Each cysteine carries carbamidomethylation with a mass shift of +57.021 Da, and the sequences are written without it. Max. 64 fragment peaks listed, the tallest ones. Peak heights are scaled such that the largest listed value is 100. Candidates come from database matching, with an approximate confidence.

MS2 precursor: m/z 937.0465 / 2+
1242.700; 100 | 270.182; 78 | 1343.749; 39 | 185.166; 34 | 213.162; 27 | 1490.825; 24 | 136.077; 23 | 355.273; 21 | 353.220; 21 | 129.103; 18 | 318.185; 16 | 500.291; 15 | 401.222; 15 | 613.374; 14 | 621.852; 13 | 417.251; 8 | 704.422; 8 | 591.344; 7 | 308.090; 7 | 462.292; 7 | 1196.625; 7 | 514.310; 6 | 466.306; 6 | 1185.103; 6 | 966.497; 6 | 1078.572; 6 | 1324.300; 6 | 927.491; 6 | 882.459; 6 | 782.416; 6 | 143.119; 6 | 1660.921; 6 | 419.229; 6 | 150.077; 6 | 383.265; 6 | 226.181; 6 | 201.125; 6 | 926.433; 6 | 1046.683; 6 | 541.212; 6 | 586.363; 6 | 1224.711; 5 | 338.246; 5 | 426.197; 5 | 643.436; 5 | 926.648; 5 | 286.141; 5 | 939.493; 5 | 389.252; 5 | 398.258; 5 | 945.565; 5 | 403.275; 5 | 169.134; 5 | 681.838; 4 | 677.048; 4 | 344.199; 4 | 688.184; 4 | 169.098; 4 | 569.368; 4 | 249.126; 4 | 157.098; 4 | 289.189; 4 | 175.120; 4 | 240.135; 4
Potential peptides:
* IVGLFTPAEQLLETTLK (very strong)
PTMs: none
Chemical formula: C87H145N19O26
Mass error: +9.4 ppm
Matched intensity: 63%
Backbone bonds with an ion: 9 of 16
Protein: Putative glutamate receptor ionotropic kainate 2-like protein (A0A4D5RK39)
Position in protein: 38-54
Order not fixed by the main ion series: I1-V2, P7-E9, Q10-L11, T14-K17
Fragment annotation:
1242.700; 100 "y11" | 270.182; 78 "b3" | 1343.749; 39 "y12" | 185.166; 34 "a2" | 213.162; 27 "b2" | 1490.825; 24 "y13" | 136.077; 23 "?" | 355.273; 21 "a4" | 353.220; 21 "?" | 129.103; 18 "y1-H2O" | 318.185; 16 "GLF internal" | 500.291; 15 "?" | 401.222; 15 "?" | 613.374; 14 "b6-H2O" | 621.852; 13 "y11^2+" | 417.251; 8 "VGLF internal" | 704.422; 8 "y6" | 591.344; 7 "y5" | 308.090; 7 "?" | 462.292; 7 "y4" | 1196.625; 7 "?" | 514.310; 6 "?" | 466.306; 6 "?" | 1185.103; 6 "?" | 966.497; 6 "?" | 1078.572; 6 "?" | 1324.300; 6 "?" | 927.491; 6 "?" | 882.459; 6 "?" | 782.416; 6 "?" | 143.119; 6 "?" | 1660.921; 6 "y15" | 419.229; 6 "GLFT internal" | 150.077; 6 "?" | 383.265; 6 "b4" | 226.181; 6 "?" | 201.125; 6 "?" | 926.433; 6 "?" | 1046.683; 6 "?" | 541.212; 6 "?" | 586.363; 6 "?" | 1224.711; 5 "?" | 338.246; 5 "?" | 426.197; 5 "PAEQ internal" | 643.436; 5 "?" | 926.648; 5 "?" | 286.141; 5 "?" | 939.493; 5 "?" | 389.252; 5 "?" | 398.258; 5 "?" | 945.565; 5 "y8" | 403.275; 5 "?" | 169.134; 5 "?" | 681.838; 4 "?" | 677.048; 4 "?" | 344.199; 4 "?" | 688.184; 4 "?" | 169.098; 4 "PA internal" | 569.368; 4 "?" | 249.126; 4 "FT internal" | 157.098; 4 "VG internal" | 289.189; 4 "?" | 175.120; 4 "?" | 240.135; 4 "?"

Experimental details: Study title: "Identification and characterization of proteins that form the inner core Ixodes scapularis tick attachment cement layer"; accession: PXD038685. The study covers Ixodes scapularis and Oryctolagus cuniculus. The study identifies proteins forming the inner core layer of Ixodes scapularis attachment cement, aiming to find targets whose disruption would prevent tick feeding. Cement was isolated by laser-capture microdissection from cryosections of rabbit skin biopsies at sites where adult female ticks had been attached for 6 h or 24 h, and proteins were identified by LC-MS/MS, with unfed tick mouthparts used for comparison. Conditions of this sample: extract: urea protein extract, trypsin digest. The digesting enzyme was trypsin. Which instrument? Q Exactive HF.